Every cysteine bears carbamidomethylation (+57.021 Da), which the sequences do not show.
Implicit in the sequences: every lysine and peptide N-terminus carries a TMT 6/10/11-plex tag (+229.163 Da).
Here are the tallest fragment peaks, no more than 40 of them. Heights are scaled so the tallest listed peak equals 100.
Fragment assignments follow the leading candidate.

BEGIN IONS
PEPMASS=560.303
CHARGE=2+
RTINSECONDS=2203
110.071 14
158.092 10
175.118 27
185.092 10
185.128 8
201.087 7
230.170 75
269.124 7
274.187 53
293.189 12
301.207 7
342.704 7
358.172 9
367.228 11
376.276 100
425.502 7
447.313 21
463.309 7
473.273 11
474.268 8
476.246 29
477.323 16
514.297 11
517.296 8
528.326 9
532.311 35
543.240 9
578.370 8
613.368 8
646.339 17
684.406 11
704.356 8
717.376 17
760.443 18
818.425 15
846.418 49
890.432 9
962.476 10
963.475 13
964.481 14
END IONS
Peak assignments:
  158.092 y1-NH3
  175.118 y1
  230.170 cleaved tag
  274.187 y2
  474.268 y4
  517.296 b2
  646.339 b3
  704.356 y6
  717.376 b4
  818.425 a5
  846.418 b5
ID: WTEAEVR (99%)
PTMs: only the fixed ones; Chemical formula: C47[13C]4H79N12[15N]O15; Theoretical neutral mass: 1118.5923 Da; Share of listed intensity explained: 40%; Bond coverage: 6 of 6; Neutral mass: 1118.591 Da; Order not shown by the fragments: none

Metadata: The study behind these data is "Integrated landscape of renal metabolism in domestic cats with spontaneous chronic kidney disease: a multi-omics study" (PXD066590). The sample derives from Felis catus. Sample details: material: kidney medulla. The protease used was trypsin. Instrument used: Orbitrap Fusion Lumos.